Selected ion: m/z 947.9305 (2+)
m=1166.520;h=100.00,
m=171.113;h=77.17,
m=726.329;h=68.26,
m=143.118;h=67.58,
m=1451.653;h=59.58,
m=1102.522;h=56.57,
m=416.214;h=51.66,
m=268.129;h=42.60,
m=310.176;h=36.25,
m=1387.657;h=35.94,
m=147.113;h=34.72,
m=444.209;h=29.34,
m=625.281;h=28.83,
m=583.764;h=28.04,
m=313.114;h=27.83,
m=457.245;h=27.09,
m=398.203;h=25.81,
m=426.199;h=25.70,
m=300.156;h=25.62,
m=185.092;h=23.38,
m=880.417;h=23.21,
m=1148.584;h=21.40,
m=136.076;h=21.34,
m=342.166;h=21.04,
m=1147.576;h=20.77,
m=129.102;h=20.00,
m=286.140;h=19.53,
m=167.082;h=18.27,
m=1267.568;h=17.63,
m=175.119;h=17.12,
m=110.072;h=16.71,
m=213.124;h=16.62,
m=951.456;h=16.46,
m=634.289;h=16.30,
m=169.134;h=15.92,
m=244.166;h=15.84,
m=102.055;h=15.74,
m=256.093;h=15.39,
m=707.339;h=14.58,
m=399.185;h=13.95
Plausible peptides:
  GLEGSPSTPTM(+15.99)NSYFYK (almost certain, 99%)
Formula: C84H123N19O29S
Error: +0.5 ppm
Share of listed intensity explained: 78%
Backbone bonds with an ion: 9 of 16
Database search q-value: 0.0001
Residues the ladder does not order: G1-L2, G4-S5, P6-S7, P9-N12, S13-Y14
Fragment assignments:
y1: 147.113
y2: 310.176
y3: 457.245
y5: 707.339
y9: 1166.520
y9++: 583.764
y10: 1267.568
y10++: 634.289
y12: 1451.653
y12++: 726.329
b2: 171.113
b3: 300.156
b5: 444.209
y1-H2O: 129.102
y9-CH4SO: 1102.522
y10-H2O++: 625.281
y12-CH4SO: 1387.657
b5-H2O: 426.199
a2: 143.118
a5: 416.214
int. SP-H2O: 167.082
int. SP: 185.092
int. PST-H2O: 268.129
int. PST: 286.140
E immonium: 102.055
Y immonium: 136.076

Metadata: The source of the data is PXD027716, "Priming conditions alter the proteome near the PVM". The sample was taken from Mus musculus. Conditions of this sample: strain: T. gondii ME49 expressing GFP and luciferase; material: bone marrow-derived dendritic cells; treatment: Toxoplasma gondii infection; time: 2 h post-infection. Proteolytic enzyme: trypsin. Spectra were recorded on Q Exactive HF using HCD fragmentation.